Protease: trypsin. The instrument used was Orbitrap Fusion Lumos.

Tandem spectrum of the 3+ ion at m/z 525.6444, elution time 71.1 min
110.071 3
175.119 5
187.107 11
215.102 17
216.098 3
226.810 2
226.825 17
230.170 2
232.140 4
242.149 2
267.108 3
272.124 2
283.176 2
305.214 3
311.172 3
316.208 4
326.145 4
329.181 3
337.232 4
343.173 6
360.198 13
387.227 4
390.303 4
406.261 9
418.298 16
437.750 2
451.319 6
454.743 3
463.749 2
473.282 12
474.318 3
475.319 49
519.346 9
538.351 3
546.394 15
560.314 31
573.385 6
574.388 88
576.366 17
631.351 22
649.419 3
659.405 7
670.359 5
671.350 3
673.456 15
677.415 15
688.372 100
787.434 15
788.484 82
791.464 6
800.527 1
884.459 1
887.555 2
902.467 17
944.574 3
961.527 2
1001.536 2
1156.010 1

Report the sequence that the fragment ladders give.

Precursor record: m/z 525.6444 | charge 3+ | neutral mass 1573.911 Da.

The y series goes from the C-terminus, and its starting value is water plus a proton (19.018):
y1 175.119: +156.101 = R
y2 232.140: +57.021 = G
y3 360.198: +128.058 = Q
y4 473.282: +113.084 = L/I
y5 560.314: +87.032 = S
y6 631.351: +71.037 = A
y7 688.372: +57.021 = G
y8 787.434: +99.062 = V
y9 902.467: +115.033 = D
y10 1001.536: +99.069 = V
Delta mass, final y ion to intact peptide (MH+): 573.38 = a mass that would fit L/I + R, after taking off the terminal +304.21

Reading the b ions from the N-terminus, with a proton (1.007) as the start:
b1 418.298: +417.291 = L/I with the terminal +304.21
b2 475.319: +57.021 = G
b3 574.388: +99.069 = V
b4 673.456: +99.068 = V
b5 788.484: +115.028 = D
b6 887.555: +99.071 = V
b7 944.574: +57.019 = G

The spectrum matches [TMTpro]-LGVVDVGASLQGR, whose calculated mass is 1573.911 Da. Note that the steps do not separate L from I.

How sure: 99%
Peak assignments: 175.119 y1; 187.107 VD-CO internal; 215.102 VD internal; 216.098 GAS internal; 232.140 y2; 242.149 LQ internal; 272.124 DVG internal; 305.214 cleaved tag; 311.172 SLQ-H2O internal; 329.181 SLQ internal; 343.173 y3-NH3; 360.198 y3; 390.303 a1; 418.298 b1; 473.282 y4; 475.319 b2; 546.394 a3; 560.314 y5; 574.388 b3; 631.351 y6; 670.359 y7-H2O; 671.350 y7-NH3; 673.456 b4; 688.372 y7; 787.434 y8; 788.484 b5; 884.459 y9-H2O; 887.555 b6; 902.467 y9; 944.574 b7; 1001.536 y10